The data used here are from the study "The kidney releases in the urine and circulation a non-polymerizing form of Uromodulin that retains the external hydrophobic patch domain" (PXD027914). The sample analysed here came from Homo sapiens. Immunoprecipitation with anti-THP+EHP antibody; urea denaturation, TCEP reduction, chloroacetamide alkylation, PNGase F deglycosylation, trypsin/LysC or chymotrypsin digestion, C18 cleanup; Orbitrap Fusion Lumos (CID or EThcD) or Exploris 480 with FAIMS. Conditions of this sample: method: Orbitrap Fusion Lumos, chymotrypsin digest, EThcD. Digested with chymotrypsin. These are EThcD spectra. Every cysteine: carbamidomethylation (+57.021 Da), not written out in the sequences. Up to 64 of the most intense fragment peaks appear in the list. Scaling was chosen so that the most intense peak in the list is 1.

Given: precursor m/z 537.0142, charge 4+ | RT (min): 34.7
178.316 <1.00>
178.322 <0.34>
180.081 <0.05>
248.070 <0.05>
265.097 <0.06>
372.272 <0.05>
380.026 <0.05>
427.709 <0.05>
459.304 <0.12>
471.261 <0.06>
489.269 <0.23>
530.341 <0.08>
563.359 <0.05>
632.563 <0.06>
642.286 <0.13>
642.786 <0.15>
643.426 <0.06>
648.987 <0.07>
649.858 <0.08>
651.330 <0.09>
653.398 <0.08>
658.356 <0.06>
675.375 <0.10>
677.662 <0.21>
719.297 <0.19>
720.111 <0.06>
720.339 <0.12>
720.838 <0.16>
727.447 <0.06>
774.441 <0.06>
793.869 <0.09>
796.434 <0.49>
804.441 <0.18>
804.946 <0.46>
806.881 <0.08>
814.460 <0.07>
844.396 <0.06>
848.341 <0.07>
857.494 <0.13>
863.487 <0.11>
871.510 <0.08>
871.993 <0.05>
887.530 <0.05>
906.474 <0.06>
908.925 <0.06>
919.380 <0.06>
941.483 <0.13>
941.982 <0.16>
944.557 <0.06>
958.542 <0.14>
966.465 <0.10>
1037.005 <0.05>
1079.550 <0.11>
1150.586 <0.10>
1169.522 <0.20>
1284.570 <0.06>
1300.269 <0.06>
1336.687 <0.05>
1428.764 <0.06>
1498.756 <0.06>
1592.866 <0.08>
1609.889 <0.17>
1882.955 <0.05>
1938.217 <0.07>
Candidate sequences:
1) SCSVMHEALHNRFTQKSL	high
Modifications: only the fixed ones
Elemental formula: C90H145N29O28S2
Precursor mass error: +1.0 ppm
Share of listed intensity explained: 31%
Bonds covered: 10 of 17
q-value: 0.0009
Species: Homo sapiens
Measured neutral mass: 2144.028 Da
Residues whose order the peaks leave open: S1-C2, S3-H6, L9-H10, Q15-S17
Peaks accounted for:
z(8)++	489.269
c(17)+++	677.662
c(10)	1169.522
c(6)	719.297
z(16)++ M+1	941.982
c(12)++ M+1	720.838
c(11)++ M+1	642.786
c(11)++	642.286
z(16)++	941.483
c(12)++	720.339
z(7)	863.487
c(13)++	793.869
z(11)++	649.858
c(7)	848.341
c(14)++	844.396
c(2)	265.097
c(8)	919.380
z(12)+H	1428.764
b(2)	248.070
z(16)+H	1882.955